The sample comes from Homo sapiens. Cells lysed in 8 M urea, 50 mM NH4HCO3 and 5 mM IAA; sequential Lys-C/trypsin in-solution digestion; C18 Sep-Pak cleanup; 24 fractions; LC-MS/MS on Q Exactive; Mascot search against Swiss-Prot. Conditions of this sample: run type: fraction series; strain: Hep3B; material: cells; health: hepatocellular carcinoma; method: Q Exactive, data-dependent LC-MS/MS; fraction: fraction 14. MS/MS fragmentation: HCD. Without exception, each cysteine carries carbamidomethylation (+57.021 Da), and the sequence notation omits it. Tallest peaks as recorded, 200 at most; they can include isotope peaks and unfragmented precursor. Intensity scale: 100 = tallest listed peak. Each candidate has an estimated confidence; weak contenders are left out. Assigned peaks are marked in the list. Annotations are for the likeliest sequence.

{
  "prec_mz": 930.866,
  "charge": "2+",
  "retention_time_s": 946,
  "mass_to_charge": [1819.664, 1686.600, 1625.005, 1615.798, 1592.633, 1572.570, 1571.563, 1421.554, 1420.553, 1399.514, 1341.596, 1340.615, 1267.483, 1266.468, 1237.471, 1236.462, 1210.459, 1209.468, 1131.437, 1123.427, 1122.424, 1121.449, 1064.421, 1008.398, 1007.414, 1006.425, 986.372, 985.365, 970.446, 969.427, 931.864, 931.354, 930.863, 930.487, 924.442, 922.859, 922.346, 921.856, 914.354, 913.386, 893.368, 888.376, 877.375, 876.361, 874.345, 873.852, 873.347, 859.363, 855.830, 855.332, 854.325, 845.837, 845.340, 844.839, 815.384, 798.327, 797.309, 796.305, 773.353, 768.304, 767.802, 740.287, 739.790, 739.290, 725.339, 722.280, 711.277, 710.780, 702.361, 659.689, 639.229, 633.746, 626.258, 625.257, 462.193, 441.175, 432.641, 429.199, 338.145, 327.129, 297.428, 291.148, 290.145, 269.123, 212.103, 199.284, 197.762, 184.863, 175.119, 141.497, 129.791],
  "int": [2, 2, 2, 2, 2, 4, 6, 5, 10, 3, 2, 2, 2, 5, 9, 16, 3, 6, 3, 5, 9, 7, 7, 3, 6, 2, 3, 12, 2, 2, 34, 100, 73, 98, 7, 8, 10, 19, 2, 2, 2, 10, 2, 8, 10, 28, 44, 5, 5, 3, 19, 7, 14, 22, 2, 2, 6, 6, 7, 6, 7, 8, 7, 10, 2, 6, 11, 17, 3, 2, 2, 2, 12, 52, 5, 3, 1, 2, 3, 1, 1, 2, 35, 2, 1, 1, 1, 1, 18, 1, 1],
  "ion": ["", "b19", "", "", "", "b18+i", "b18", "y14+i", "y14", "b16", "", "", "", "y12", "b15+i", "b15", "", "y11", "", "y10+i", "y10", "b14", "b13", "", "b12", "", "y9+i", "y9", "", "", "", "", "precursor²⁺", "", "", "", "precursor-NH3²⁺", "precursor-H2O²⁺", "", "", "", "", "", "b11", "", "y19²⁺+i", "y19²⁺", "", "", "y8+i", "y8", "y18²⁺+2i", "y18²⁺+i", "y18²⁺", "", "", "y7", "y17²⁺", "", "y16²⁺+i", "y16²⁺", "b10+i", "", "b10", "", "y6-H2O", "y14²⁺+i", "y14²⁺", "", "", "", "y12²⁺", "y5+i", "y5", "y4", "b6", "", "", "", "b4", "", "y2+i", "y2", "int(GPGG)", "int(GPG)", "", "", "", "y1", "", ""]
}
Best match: DGPGGGPGGSHMGGN(deam)YGDDR 99%
Formula: C73H105N25O31S | Calculated monoisotopic mass: 1859.7129 Da | Cleavages seen: 16 of 19 | Source protein: RNA-binding protein FUS (FUS, P35637) | Residues: 453-472 | Neutral mass: 1859.717 Da | Stretches of unproven order: P7-G8, G17-D18